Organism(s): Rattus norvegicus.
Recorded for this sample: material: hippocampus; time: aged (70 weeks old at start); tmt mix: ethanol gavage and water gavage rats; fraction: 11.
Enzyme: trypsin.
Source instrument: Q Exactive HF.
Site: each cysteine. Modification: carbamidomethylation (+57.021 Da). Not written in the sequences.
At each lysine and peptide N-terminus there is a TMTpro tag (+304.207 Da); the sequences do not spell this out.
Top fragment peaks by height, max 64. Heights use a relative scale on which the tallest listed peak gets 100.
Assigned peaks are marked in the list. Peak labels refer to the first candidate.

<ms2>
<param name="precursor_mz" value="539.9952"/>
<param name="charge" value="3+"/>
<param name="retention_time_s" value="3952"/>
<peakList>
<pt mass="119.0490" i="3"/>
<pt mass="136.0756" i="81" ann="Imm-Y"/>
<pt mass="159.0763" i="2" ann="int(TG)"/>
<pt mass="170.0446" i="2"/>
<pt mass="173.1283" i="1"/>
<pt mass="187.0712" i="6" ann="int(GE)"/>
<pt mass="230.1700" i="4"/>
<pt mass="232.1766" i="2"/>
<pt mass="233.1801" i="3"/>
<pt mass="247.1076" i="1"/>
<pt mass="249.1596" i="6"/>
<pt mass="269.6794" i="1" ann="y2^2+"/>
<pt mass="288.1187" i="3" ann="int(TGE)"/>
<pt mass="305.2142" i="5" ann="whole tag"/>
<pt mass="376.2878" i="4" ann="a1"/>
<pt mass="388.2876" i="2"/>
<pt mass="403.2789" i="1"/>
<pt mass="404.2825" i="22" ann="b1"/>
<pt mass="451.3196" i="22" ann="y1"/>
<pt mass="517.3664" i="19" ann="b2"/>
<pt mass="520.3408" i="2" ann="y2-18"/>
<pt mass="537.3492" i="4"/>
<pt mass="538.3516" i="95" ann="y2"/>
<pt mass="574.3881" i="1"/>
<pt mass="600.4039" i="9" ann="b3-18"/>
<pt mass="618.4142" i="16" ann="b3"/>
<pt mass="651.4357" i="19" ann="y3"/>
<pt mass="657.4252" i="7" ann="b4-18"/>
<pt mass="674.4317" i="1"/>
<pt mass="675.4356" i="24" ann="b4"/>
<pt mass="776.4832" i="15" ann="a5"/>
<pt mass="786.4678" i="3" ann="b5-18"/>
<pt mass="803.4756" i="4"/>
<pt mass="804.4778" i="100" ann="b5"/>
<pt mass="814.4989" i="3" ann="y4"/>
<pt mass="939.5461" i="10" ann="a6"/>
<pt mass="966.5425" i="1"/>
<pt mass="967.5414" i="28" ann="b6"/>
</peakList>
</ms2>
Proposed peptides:
1) VLTGEYISK (confidence 0.99)
Modified residues: only the fixed ones; Formula: C62[13C]14H126N12[15N]4O21; Intensity explained: 93%; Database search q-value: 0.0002; Protein: Actin-binding LIM protein 1 (Ablim1, A0A8I5Y6A1); Residues: 286-294; Organism: Rattus norvegicus; Order not shown by the fragments: none